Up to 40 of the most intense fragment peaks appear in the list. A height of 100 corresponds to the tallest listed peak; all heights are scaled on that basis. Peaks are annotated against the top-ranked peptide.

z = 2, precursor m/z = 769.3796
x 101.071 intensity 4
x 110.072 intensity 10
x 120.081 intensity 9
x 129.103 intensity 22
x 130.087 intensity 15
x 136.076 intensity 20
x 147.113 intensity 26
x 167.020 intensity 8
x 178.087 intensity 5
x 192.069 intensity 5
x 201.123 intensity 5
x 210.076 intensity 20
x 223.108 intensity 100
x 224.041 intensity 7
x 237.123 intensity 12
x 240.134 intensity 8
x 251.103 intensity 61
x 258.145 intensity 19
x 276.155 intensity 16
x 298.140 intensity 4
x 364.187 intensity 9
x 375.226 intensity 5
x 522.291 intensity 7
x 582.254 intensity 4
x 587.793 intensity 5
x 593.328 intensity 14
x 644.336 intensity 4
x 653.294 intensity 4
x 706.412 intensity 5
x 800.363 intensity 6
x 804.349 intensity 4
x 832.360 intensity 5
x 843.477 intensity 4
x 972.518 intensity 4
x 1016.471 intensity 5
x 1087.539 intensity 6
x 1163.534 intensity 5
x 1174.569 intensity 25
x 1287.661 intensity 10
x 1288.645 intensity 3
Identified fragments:
y1+ +K	147.113
y2+ +E	276.155
y3+ +V	375.226
y4+ +F	522.291
y5+ +A	593.328
y6+ +I	706.412
y7+ +H	843.477
y8+ +E	972.518
y9+ +D	1087.539
y10+ +S	1174.569
y10++	587.793
y11+ +L	1287.661
y11++	644.336
b2+ +SY	251.103
b3+ +L	364.187
b7+	832.360
b9+ +IA	1016.471
b10+ +F	1163.534
y1-H2O+	129.103
y1-NH3+	130.087
y2-H2O+	258.145
a2+	223.108
a7+	804.349
int(LS)	201.123
H immonium	110.072
F immonium	120.081
Y immonium	136.076
ID: SYLSDEHIAFVEK - firm, 99%
Chemical formula: C70H104N16O23; Theoretical neutral mass: 1536.7460 Da; Error: -0.9 ppm; Bonds covered: 11 of 12; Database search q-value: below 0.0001; Taxon: Bacillus subtilis; Order not fixed by the main ion series: S1-Y2

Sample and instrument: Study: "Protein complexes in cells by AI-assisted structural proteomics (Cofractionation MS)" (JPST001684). The biological source of the sample is Bacillus subtilis subsp. subtilis str. 168. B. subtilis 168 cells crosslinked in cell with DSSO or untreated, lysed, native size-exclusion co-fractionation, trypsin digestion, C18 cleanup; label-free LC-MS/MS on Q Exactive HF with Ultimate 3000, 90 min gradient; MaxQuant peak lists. Conditions of this sample: strain: 168. Proteolysis: trypsin.